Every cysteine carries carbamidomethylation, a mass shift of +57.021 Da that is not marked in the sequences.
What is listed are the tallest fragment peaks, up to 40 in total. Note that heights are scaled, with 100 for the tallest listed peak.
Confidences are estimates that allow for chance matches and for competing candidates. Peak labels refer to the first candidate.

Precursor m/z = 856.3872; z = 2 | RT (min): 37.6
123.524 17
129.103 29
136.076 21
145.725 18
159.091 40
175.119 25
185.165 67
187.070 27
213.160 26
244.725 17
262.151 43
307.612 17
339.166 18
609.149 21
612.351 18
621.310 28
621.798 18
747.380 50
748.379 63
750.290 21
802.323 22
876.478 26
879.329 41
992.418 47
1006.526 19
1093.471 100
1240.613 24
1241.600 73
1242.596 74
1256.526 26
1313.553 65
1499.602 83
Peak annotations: 175.12 -> y1 +R, 262.15 -> y2 +S, 750.29 -> y6, 879.33 -> y7 +E, 992.42 -> y8 +L, 1093.47 -> y9 +T, 1256.53 -> y10 +Y, 1313.55 -> y11 +G, 1499.60 -> y13 +GE, 213.16 -> b2 +VL, 185.17 -> a2, 187.07 -> int(GE), 136.08 -> imm. Y
Proposed sequence: VLGEGYTLEDEEDSR (0.99)
Modifications: none
Molecular formula: C71H110N18O31
Calculated mass: 1710.7584 Da
Intensity explained: 50%

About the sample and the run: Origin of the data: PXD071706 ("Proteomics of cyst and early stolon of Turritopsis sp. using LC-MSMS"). Conditions of this sample: organism: Turritopsis sp; material: cyst; treatment: mechanical injury. Proteins were proteolysed with trypsin. For these measurements the instrument was LTQ Orbitrap and fragmentation was done by HCD.